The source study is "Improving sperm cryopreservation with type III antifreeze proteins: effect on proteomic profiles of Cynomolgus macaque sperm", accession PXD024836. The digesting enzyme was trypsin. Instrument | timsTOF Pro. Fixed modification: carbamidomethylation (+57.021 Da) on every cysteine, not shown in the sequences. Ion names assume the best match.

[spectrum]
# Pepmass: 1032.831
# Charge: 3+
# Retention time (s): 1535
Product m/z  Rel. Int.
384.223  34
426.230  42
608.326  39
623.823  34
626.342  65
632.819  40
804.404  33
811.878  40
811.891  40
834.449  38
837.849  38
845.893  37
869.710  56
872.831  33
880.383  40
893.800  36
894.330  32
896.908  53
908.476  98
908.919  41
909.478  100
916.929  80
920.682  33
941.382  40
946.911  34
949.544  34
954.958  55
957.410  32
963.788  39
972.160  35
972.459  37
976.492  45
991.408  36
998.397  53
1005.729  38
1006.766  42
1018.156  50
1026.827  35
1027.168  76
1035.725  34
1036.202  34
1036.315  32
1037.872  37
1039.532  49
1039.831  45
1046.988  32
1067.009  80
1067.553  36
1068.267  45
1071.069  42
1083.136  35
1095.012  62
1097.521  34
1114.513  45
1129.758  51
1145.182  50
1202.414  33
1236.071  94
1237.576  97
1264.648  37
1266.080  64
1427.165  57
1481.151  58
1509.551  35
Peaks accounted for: 626.34 -> y6 | 426.23 -> y9²⁺ | 1264.65 -> y14 | 632.82 -> y14²⁺ | 896.91 -> y20²⁺ | 908.48 -> b9 | 916.93 -> b19²⁺ | 1095.01 -> b23²⁺ | 1236.07 -> b27²⁺ | 1427.17 -> b31²⁺ | 608.33 -> y6-H2O | 623.82 -> y14-H2O²⁺ | 1114.51 -> b24-H2O²⁺ | 1026.83 -> p-H2O³⁺ | 1027.17 -> p-NH3³⁺ | 909.48 -> b9 iso1
Candidate: ALKPSAPNEPPTTGDPDGSPTTGGPGAPGEVPK
Probability correct: 60%
Close rivals: something unlisted, 40%
Precursor neutral mass: 3095.471 Da